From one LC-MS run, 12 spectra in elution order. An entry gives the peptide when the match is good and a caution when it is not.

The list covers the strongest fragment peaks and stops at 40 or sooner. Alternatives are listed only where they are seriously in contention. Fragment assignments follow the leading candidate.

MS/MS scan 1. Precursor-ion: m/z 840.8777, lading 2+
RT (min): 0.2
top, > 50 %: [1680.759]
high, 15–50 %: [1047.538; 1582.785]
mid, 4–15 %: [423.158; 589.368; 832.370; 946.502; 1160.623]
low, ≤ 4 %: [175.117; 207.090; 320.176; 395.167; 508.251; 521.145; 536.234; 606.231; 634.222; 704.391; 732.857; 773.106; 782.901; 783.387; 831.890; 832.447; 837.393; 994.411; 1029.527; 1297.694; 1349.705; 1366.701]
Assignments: p+ = 1680.759, y9+ = 1047.538, b4-H3PO4+ = 423.158, y5+ = 589.368, y10+ = 1160.623, p-NH3++ = 832.370, y8+ = 946.502, y12-H3PO4+ = 1366.701, b5+ = 634.222, y11+ = 1297.694, b9-H3PO4+ = 994.411, y7+ = 832.447, a5+ = 606.231, b4+ = 521.145, y12++ = 732.857, y9-H2O+ = 1029.527, y6+ = 704.391, y1+ = 175.117, p-H2O++ = 831.890
Interpretation: TDS[Phospho]HITNQDSTLLR [tentative] / T[Phospho]DSHITNQDSTLLR [speculative]

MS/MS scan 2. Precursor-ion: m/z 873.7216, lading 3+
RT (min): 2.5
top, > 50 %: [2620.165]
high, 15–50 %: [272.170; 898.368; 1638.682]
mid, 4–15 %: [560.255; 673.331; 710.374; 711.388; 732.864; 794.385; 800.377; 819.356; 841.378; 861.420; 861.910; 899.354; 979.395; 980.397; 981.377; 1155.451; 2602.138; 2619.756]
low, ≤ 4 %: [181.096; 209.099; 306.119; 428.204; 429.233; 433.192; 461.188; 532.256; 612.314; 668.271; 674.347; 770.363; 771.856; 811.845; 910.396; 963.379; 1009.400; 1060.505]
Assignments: y2+ = 272.170, y7-H3PO4+ = 800.377, b5+ = 560.255, b6+ = 673.331, b14++ = 861.420, y9+ = 1155.451, b12++ = 732.864, b3-H2O+ = 306.119, a4+ = 433.192, b4+ = 461.188
Interpretation: HADHVLKEEYLEEQPTC[Carbamidomethyl]ST[Phospho]PR [fair] / HADHVLKEEYLEEQPTC[Carbamidomethyl]S[Phospho]TPR [speculative] / HADHVLKEEYLEEQPT[Phospho]C[Carbamidomethyl]STPR [speculative]

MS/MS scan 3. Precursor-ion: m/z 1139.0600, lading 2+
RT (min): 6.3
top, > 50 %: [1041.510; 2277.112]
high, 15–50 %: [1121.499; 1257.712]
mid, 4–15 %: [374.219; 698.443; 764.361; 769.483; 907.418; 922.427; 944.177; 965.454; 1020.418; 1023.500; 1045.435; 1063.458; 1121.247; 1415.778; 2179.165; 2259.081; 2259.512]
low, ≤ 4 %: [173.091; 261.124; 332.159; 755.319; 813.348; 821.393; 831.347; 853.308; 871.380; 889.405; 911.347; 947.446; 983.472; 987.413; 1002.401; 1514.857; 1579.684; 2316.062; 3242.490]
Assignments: p+ = 2277.112, y11+ = 1257.712, y6+ = 698.443, y13+ = 1415.778, y7+ = 769.483, b9-H3PO4+ = 922.427, b7-H3PO4+ = 764.361, b9+ = 1020.418, b9-H2O+ = 1002.401, b14+ = 1579.684, b8-H3PO4+ = 821.393, y14+ = 1514.857, b3+ = 332.159, b2+ = 261.124
Interpretation: M[Oxidation]LAYS[Phospho]TVGTPDYIAPEVLLK [tentative] / M[Oxidation]LAYST[Phospho]VGTPDYIAPEVLLK [speculative]

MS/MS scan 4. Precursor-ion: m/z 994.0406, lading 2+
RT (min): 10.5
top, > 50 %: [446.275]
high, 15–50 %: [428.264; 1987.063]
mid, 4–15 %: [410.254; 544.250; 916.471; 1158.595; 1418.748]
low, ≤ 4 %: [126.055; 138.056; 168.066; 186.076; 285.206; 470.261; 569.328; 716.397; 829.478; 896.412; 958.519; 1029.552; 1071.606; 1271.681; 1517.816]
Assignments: p+ = 1987.063, y10+ = 916.471, y14+ = 1418.748, y12+ = 1158.595, y11+ = 1029.552, b10+ = 1071.606, y13+ = 1271.681, b9+ = 958.519, b6+ = 569.328, b8+ = 829.478, b7+ = 716.397, y15+ = 1517.816, b5+ = 470.261
Interpretation: ALGDLVFIELPEGGSAVTAK [good]
Modifications: none; Error: -0.4 ppm; Intensity explained: 35%; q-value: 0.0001

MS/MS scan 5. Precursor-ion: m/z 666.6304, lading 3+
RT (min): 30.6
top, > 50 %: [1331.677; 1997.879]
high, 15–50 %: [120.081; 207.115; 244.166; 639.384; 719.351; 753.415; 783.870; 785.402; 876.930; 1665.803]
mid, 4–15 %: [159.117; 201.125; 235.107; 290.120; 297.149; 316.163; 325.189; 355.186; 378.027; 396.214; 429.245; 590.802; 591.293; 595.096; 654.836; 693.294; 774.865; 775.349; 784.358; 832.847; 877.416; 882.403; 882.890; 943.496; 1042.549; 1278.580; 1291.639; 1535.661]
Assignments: p+ = 1997.879, imm. F = 120.081, y13-H3PO4++ = 719.351, y14-H3PO4++ = 783.870, y15-H3PO4+ = 1665.803, a2+ = 207.115, y16-H3PO4++ = 876.930, y11-H3PO4++ = 590.802, b3-H2O+ = 316.163, b2+ = 235.107, y15++ = 882.403, y11+ = 1278.580, y12-H3PO4++ = 654.836, y14++ = 832.847, y13+ = 1535.661
Interpretation: FSVEEQGSYAPTRS[Phospho]FGR [tentative] / FSVEEQGS[Phospho]YAPTRSFGR [speculative] / FSVEEQGSYAPT[Phospho]RSFGR [speculative]

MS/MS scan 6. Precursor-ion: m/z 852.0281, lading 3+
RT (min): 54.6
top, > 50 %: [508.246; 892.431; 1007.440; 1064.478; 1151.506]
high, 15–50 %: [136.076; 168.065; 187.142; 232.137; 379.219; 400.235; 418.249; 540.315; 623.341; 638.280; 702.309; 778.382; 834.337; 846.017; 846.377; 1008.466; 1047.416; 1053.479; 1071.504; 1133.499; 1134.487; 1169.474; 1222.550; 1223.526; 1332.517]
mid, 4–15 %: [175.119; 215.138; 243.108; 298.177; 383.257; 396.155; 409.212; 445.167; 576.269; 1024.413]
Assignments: y11+ = 1151.506, y8+ = 892.431, y4+ = 508.246, y10+ = 1064.478, y9+ = 1007.440, b5+ = 638.280, y7+ = 778.382, y2+ = 232.137, y11-H2O+ = 1133.499, y12+ = 1222.550, imm. Y = 136.076, b10+ = 1169.474, a2+ = 187.142, p-H2O+++ = 846.017, y11-NH3+ = 1134.487, b10-H3PO4+ = 1071.504, b11+ = 1332.517, internal-TNND = 445.167, y1+ = 175.119, b2+ = 215.138, b3-H3PO4+ = 298.177, b3+ = 396.155
Interpretation: TLT[Phospho]LETNNDSYASGDNGNVEFGR [good] / T[Phospho]LTLETNNDSYASGDNGNVEFGR [speculative] / TLTLET[Phospho]NNDSYASGDNGNVEFGR [speculative]
Modifications: phosphorylation on T3; Error: -1.3 ppm; Intensity explained: 64%; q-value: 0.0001

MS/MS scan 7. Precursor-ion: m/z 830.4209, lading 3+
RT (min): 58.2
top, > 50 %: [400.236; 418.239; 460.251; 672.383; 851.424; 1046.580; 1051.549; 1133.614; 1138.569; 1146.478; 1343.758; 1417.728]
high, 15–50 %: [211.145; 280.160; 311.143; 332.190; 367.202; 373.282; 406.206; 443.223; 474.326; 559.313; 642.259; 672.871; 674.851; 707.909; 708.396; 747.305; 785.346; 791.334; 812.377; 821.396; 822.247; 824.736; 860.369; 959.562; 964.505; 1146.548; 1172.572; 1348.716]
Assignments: y11+ = 1133.614, y13++ = 672.383, y13+ = 1343.758, y10+ = 1046.580, y9+ = 959.562, y4+ = 474.326, b7+ = 747.305, y14++ = 707.909, b8+ = 860.369, y3+ = 373.282, p-NH3+++ = 824.736
Interpretation: SSQNTNDLSQAPLSSGNSNLTLIK [good]
Modifications: none; Error: +0.1 ppm; Intensity explained: 34%; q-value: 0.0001

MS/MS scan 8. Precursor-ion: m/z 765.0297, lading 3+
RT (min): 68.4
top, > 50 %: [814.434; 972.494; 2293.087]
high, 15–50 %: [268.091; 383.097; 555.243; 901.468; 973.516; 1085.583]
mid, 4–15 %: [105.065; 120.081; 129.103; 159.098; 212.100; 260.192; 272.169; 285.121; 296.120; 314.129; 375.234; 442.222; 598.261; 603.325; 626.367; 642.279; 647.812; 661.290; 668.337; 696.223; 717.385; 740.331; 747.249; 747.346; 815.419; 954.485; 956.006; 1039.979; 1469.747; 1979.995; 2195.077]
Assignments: y9+ = 972.494, y7+ = 814.434, y8+ = 901.468, b3+ = 383.097, internal-PNVED = 555.243, y10+ = 1085.583, y6+ = 717.385, y17++ = 956.006, y5+ = 603.325, y13+ = 1469.747, y8-H2O++ = 442.222, b11++ = 661.290, y1-H2O+ = 129.103, y18-H3PO4+ = 1979.995, b3-H3PO4+ = 285.121, y2+ = 260.192, b6+ = 696.223, b13++ = 740.331, y9-H2O+ = 954.485
Interpretation: SQS[Phospho]PESKPTWLASPNVEDLK [tentative] / S[Phospho]QSPESKPTWLASPNVEDLK [tentative]

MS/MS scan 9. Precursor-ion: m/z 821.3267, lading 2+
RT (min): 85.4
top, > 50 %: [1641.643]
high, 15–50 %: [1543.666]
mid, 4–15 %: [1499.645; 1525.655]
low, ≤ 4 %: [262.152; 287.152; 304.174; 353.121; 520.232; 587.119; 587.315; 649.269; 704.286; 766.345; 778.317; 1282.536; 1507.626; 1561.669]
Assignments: y2+ = 262.152, b6-H3PO4+ = 766.345, b2-NH3+ = 287.152, y5+ = 649.269, y6+ = 778.317, y4+ = 520.232, b2+ = 304.174
Interpretation: FREYTS[Phospho]EEEESR [fair] / FREYT[Phospho]SEEEESR [speculative]

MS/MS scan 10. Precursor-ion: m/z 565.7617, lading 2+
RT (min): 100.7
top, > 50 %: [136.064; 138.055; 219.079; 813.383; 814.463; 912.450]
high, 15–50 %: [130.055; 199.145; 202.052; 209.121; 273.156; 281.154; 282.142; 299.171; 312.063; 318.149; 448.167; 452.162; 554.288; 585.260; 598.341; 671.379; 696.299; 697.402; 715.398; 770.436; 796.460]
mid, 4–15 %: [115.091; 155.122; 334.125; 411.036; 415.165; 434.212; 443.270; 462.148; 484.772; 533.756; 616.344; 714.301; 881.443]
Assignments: y8-H3PO4+ = 814.463, y8+ = 912.450, b2+ = 219.079, y7+ = 813.383, y7-H3PO4+ = 715.398, b3+ = 318.149, y5+ = 585.260, y6-H2O+ = 696.299, y3+ = 415.165, y6+ = 714.301
Interpretation: AM[Oxidation]VVEGLTS[Phospho]K [fair] / AM[Oxidation]VVEGLT[Phospho]SK [speculative]

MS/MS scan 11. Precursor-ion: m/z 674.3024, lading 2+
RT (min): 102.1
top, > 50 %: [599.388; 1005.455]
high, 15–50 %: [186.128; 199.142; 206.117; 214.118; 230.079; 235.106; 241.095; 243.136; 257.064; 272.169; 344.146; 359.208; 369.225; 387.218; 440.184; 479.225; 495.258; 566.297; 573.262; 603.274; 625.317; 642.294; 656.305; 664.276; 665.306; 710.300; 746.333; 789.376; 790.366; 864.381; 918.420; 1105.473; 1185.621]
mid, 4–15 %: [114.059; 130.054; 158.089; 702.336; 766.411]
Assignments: y9+ = 1005.455, y7+ = 789.376, b2+ = 230.079, y8+ = 918.420, y3+ = 359.208, y5+ = 603.274, p-H2O++ = 665.306, y2+ = 272.169, internal-VED = 344.146, y6+ = 702.336
Interpretation: DNLSESVEDSPR [firm]
Modifications: none; Error: -3.5 ppm; Intensity explained: 34%; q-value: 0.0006

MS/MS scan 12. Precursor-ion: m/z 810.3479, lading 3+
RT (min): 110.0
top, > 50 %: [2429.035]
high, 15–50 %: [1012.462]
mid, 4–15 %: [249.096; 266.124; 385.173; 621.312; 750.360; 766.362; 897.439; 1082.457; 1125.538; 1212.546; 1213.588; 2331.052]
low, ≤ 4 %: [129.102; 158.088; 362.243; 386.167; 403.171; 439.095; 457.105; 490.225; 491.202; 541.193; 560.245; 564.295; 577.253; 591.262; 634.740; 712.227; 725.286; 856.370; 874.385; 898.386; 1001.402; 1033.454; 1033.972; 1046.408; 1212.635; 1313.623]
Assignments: p+ = 2429.035, y9+ = 1012.462, y8+ = 897.439, y6+ = 621.312, y7+ = 750.360, y10+ = 1125.538, b2-NH3+ = 249.096, b2+ = 266.124, b3-H2O+ = 385.173, y20++ = 1082.457, b5+ = 577.253, y5+ = 564.295, b8-H3PO4+ = 874.385, y1-H2O+ = 129.102, y3+ = 362.243, b4+ = 490.225, b11-H3PO4++ = 560.245, y20-H3PO4++ = 1033.454, y12+ = 1313.623
Interpretation: HQHSSS[Phospho]LDGSTSLDFEGSDSKK [fair] / HQHSSSLDGS[Phospho]TSLDFEGSDSKK [speculative] / HQHSS[Phospho]SLDGSTSLDFEGSDSKK [speculative]

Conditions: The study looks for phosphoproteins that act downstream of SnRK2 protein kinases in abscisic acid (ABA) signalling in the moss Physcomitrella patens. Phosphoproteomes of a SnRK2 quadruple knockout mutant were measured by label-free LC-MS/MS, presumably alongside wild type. Phosphopeptide analysis by LC-MS/MS on a TripleTOF 5600; identification with Mascot and label-free quantification with Skyline. Recorded for this sample: organism: Physcomitrella patens. Proteins were cut into peptides with trypsin. Note that the instrument was TripleTOF 5600.